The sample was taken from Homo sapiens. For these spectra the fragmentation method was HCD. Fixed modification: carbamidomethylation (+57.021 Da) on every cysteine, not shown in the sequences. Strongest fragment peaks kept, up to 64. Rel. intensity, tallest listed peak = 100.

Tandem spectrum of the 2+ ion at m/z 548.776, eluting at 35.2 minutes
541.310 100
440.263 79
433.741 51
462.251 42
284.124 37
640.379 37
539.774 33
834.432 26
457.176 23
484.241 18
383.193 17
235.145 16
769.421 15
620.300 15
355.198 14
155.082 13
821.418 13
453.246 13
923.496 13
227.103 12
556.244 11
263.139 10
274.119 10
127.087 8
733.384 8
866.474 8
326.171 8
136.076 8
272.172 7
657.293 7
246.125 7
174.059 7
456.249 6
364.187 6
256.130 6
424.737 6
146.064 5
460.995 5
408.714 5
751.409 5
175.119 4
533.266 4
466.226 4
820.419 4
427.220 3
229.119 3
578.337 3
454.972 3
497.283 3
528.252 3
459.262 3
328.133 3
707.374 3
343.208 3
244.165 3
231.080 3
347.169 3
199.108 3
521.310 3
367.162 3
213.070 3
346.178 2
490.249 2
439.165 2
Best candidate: (ac)-MGPEVTPAPR (0.99)
PTMs: acetylation on the N-terminus
Matched intensity: 73%
Source protein: DNA-binding protein RFX5 (RFX5, P48382)
Protein positions: 188-197
Order not fixed by the main ion series: none
Fragment assignments: 175.12 y1+; 272.17 y2+; 343.21 y3+; 440.26 y4+; 541.31 y5+; 640.38 y6+; 769.42 y7+; 866.47 y8+; 433.74 y8++; 923.50 y9+; 462.25 y9++; 174.06 b1+; 231.08 b2+; 328.13 b3+; 457.18 b4+; 556.24 b5+; 657.29 b6+; 751.41 y7-H2O+; 424.74 y8-H2O++; 453.25 y9-H2O++; 213.07 b2-H2O+; 439.17 b4-H2O+; 146.06 a1+; 528.25 a5+; 539.77 precursor-H2O++; 127.09 GP-CO internal; 155.08 GP internal; 199.11 TP internal; 227.10 PE internal; 229.12 EV internal; 284.12 GPE internal; 326.17 PEV internal; 383.19 GPEV internal; 427.22 PEVT internal